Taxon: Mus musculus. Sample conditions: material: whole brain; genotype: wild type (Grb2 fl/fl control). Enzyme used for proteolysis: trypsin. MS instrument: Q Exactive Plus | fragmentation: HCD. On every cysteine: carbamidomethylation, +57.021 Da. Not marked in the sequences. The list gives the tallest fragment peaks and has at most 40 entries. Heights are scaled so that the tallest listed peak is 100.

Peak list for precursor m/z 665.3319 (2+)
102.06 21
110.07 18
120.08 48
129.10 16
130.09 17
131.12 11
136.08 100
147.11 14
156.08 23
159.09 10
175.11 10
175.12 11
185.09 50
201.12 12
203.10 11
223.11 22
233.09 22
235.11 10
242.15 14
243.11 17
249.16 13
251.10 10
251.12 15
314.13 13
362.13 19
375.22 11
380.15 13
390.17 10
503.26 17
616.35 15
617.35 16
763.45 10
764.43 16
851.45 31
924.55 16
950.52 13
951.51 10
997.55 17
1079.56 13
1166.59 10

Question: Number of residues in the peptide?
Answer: It has 11 residues.

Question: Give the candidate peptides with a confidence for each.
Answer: YSEVSFLELDK, 0.99

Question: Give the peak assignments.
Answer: 147.11 -> y1 | 375.22 -> y3 | 617.35 -> y5 | 851.45 -> y7 | 950.52 -> y8 | 1079.56 -> y9 | 1166.59 -> y10 | 251.10 -> b2 | 380.15 -> b3 | 129.10 -> y1-H2O | 130.09 -> y1-NH3 | 233.09 -> b2-H2O | 362.13 -> b3-H2O | 223.11 -> a2 | 235.11 -> internal SF | 102.06 -> E immonium | 120.08 -> F immonium | 136.08 -> Y immonium

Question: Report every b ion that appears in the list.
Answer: b2 and b3.